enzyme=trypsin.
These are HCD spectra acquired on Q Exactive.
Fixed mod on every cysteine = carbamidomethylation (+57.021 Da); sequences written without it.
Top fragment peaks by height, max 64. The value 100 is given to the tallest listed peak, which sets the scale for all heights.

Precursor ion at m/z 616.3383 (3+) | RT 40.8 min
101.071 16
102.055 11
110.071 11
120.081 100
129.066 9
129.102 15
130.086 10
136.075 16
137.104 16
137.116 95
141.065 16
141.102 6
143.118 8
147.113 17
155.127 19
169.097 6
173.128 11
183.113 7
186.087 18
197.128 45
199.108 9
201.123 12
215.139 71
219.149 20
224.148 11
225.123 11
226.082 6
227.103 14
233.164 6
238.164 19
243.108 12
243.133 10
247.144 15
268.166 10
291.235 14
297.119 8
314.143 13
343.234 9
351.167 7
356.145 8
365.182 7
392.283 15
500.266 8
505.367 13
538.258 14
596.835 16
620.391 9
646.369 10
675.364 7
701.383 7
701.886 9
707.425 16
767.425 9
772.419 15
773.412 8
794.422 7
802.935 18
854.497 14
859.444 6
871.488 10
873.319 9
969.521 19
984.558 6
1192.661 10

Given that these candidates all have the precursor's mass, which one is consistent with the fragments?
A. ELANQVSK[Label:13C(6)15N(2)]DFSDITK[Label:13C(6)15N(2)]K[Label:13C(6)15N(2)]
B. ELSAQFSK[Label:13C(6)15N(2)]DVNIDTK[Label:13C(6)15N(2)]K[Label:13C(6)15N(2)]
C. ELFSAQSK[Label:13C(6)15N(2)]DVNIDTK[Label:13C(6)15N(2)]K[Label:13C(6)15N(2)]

(A)
For the b and y ions, the match counts are 14 for A, 6 for B and 6 for C.

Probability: 0.99
Fragment ions: 101.07 -> Imm-Q; 102.06 -> a(1); 120.08 -> Imm-F; 137.12 -> y(1)-18; 155.13 -> y(1); 186.09 -> internal AN; 215.14 -> a(2); 224.15 -> internal SK[Label:13C(6)15N(2)]; 225.12 -> b(2)-18; 238.16 -> internal TK[Label:13C(6)15N(2)]; 243.11 -> internal NQ; 243.13 -> b(2); 291.24 -> y(2); 314.14 -> internal ANQ; 392.28 -> y(3); 505.37 -> y(4); 538.26 -> b(5)-18; 596.84 -> y(10)^2; 620.39 -> y(5); 646.37 -> y(11)^2; 701.89 -> y(12)-17^2; 707.43 -> y(6); 767.43 -> y(13)^2; 794.42 -> y(14)-17^2; 802.94 -> y(14)^2; 854.50 -> y(7); 969.52 -> y(8); 1192.66 -> y(10)